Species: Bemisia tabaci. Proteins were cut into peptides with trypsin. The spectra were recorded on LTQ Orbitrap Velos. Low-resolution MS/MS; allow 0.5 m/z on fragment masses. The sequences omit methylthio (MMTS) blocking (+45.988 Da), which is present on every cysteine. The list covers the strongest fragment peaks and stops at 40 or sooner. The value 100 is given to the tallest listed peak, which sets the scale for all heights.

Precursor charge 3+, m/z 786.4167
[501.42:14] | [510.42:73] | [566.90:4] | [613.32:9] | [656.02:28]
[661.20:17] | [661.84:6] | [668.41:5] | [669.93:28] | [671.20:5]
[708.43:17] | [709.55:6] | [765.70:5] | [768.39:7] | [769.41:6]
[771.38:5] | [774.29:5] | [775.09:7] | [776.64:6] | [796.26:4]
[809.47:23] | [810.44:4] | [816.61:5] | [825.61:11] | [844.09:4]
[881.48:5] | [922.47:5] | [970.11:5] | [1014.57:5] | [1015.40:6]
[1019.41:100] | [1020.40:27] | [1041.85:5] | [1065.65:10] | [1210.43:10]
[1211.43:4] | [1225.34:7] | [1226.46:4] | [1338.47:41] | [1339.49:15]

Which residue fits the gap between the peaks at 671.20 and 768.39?
Measured gap 97.19 versus residue mass 97.05: a match to proline (P).

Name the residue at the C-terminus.
Lysine, symbol K.

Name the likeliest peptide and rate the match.
LNWEKPLDDGGLPLTGYIVEK (confident)

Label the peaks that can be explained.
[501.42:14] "?" | [510.42:73] "y9++" | [566.90:4] "y10++" | [613.32:9] "b11++" | [656.02:28] "?"
[661.20:17] "b12-NH3++ or b12-H2O++" | [661.84:6] "?" | [668.41:5] "?" | [669.93:28] "b12++" | [671.20:5] "b5+"
[708.43:17] "y6+" | [709.55:6] "y6+ isotope" | [765.70:5] "?" | [768.39:7] "b6+" | [769.41:6] "?"
[771.38:5] "?" | [774.29:5] "?" | [775.09:7] "b14++" | [776.64:6] "?" | [796.26:4] "?"
[809.47:23] "y7+" | [810.44:4] "y7+ isotope" | [816.61:5] "?" | [825.61:11] "b15++" | [844.09:4] "y16++"
[881.48:5] "b7+" | [922.47:5] "y8+" | [970.11:5] "?" | [1014.57:5] "?" | [1015.40:6] "?"
[1019.41:100] "y9+" | [1020.40:27] "y9+ isotope" | [1041.85:5] "?" | [1065.65:10] "y19++" | [1210.43:10] "?"
[1211.43:4] "?" | [1225.34:7] "b11+" | [1226.46:4] "b11+ isotope" | [1338.47:41] "b12+" | [1339.49:15] "b12+ isotope"

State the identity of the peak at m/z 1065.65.
mz=1065.65; ion=y19++; description=the last 19 residues (WEKPLDDGGLPLTGYIVEK), charge 2+

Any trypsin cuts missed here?
No, none.